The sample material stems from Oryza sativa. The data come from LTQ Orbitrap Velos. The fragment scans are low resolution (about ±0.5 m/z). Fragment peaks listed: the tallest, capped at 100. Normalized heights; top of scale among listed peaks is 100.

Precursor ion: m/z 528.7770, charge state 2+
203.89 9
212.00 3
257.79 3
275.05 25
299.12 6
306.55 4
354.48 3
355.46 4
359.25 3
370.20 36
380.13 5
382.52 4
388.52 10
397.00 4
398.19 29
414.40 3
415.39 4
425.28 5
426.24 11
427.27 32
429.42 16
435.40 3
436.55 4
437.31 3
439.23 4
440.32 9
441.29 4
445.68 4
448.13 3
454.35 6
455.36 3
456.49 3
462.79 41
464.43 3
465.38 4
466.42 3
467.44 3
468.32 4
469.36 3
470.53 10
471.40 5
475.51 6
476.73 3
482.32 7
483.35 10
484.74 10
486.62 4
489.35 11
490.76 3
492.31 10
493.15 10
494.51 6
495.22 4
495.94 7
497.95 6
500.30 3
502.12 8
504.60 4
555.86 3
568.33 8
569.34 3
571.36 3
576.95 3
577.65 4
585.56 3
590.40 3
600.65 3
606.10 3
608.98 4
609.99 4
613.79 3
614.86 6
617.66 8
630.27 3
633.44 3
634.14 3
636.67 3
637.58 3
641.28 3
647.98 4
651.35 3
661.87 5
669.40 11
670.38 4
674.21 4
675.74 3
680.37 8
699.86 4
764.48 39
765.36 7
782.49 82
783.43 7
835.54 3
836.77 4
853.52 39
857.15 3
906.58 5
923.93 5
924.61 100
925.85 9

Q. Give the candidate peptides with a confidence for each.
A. MS[+79.9663]KLELKK
How sure: high

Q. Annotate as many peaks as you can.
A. y2 = 275.05, y3 = 388.52, b2 = 299.12, b3 = 427.27, b5 = 669.40, b6 = 782.49, y3-H2O = 370.20, b5-H3PO4 = 571.36, b5-H2O = 651.35, b6-H2O = 764.48, b5 13C = 670.38, b6 13C = 783.43

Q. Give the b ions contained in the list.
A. b2, b3, b5 and b6.

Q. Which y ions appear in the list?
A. y2 and y3.